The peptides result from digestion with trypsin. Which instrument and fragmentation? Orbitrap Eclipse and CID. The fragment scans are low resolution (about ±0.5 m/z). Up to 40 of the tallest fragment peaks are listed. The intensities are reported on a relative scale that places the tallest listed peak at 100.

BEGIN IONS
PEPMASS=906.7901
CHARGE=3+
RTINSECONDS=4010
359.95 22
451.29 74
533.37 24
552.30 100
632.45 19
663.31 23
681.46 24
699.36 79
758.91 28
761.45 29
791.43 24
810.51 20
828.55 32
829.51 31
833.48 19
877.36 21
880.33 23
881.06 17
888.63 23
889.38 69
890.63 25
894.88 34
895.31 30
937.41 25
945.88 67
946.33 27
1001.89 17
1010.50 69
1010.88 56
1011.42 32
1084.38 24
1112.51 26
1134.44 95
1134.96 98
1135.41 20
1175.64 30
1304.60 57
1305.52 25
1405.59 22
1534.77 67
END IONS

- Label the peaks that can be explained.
  451.29 (y1) | 552.30 (y2) | 699.36 (y3) | 828.55 (y4) | 533.37 (b2) | 632.45 (b3) | 761.45 (b4) | 1175.64 (b8) | 1304.60 (b9) | 1405.59 (b10) | 1534.77 (b11) | 889.38 (b13(2+)) | 945.88 (b14(2+)) | 1010.50 (b15(2+)) | 1134.96 (b17(2+)) | 681.46 (y3-H2O) | 810.51 (y4-H2O) | 758.91 (b11-H2O(2+)) | 880.33 (b13-H2O(2+)) | 937.41 (b14-H2O(2+) or b14-NH3(2+)) | 1084.38 (b16(2+) or y16-H2O(2+)) | 1305.52 (b9+i)

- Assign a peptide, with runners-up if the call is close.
  1. (tmtpro)-VEVEGNDQETEQDIEFTK(tmtpro) (confidence 99%)

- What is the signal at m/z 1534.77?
  The ion observed at m/z 1534.77 is b11. It represents the first 11 residues (VEVEGNDQETE), charge 1+.

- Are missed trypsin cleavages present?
  No.

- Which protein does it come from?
  Putative sporulation-control protein (KY5_1696, A0A291Q5K7), residues 58 to 75.

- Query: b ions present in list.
  b2, b3, b4, b8, b9, b10, b11, b13, b14, b15 and b17.